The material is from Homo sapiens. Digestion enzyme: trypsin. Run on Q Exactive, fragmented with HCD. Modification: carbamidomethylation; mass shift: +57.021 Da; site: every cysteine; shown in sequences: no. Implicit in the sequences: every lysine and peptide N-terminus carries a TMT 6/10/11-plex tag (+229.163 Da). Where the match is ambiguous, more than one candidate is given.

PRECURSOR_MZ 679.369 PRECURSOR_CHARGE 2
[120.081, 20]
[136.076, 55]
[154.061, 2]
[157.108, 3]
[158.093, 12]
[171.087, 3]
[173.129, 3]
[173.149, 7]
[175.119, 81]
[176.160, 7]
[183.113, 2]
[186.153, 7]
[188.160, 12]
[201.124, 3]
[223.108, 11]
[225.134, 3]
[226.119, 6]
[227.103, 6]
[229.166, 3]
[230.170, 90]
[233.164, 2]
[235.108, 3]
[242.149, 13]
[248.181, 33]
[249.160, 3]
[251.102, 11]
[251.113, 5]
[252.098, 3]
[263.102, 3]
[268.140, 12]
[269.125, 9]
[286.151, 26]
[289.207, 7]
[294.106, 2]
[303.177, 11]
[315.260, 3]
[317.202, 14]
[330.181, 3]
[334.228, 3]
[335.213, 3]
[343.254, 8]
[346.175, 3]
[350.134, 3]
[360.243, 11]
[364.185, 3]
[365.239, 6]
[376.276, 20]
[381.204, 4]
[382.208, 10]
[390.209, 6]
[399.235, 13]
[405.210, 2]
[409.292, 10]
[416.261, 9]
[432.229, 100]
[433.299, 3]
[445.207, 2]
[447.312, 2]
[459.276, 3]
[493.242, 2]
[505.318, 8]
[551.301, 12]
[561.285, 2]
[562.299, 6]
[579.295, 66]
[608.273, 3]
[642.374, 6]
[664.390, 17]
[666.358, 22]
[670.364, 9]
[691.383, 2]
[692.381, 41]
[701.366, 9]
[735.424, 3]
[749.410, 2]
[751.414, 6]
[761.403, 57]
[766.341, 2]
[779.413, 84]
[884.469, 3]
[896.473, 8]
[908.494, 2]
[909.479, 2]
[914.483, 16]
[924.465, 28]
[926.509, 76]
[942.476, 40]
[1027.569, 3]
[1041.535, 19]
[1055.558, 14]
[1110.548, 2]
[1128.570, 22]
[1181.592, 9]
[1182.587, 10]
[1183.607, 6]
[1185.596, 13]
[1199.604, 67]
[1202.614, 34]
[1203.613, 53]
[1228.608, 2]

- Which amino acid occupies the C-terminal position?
  Arginine, written R.

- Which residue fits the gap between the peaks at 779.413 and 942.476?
  The residue mass of tyrosine (Y) is 163.063, which matches the gap of 163.063.

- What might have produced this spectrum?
  1. SDFISYLQR (confidence 99%)

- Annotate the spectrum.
  120.081 [imm(F)]; 136.076 [imm(Y)]; 157.108 [y1-H2O+]; 158.093 [y1-NH3+]; 173.129 [IS-CO internal]; 175.119 [y1+]; 183.113 [IS-H2O internal]; 201.124 [IS internal]; 223.108 [SY-CO internal]; 230.170 [tag ion]; 235.108 [DF-CO internal]; 242.149 [LQ internal]; 251.102 [SY internal]; 263.102 [DF internal]; 286.151 [y2-NH3+]; 289.207 [a1+]; 303.177 [y2+]; 317.202 [b1+]; 346.175 [ISY-H2O internal]; 364.185 [ISY internal]; 399.235 [y3-NH3+]; 405.210 [YLQ internal]; 416.261 [y3+]; 432.229 [b2+]; 551.301 [a3+]; 561.285 [b3-H2O+]; 562.299 [y4-NH3+]; 579.295 [b3+]; 664.390 [a4+]; 666.358 [y5+]; 670.364 [precursor-H2O++]; 692.381 [b4+]; 751.414 [a5+]; 761.403 [b5-H2O+]; 779.413 [b5+]; 908.494 [y7-H2O+]; 909.479 [y7-NH3+]; 914.483 [a6+]; 924.465 [b6-H2O+]; 926.509 [y7+]; 942.476 [b6+]; 1027.569 [a7+]; 1041.535 [y8+]; 1055.558 [b7+]

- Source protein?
  Protein disulfide-isomerase A3 (PDIA3, P30101), residues 474 to 482.

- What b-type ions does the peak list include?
  b1, b2, b3, b4, b5, b6 and b7.

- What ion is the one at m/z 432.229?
  Assignment for m/z 432.229: b2+, i.e. the first 2 residues (SD), charge 1+.

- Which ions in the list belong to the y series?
  y1, y2, y3, y5, y7 and y8.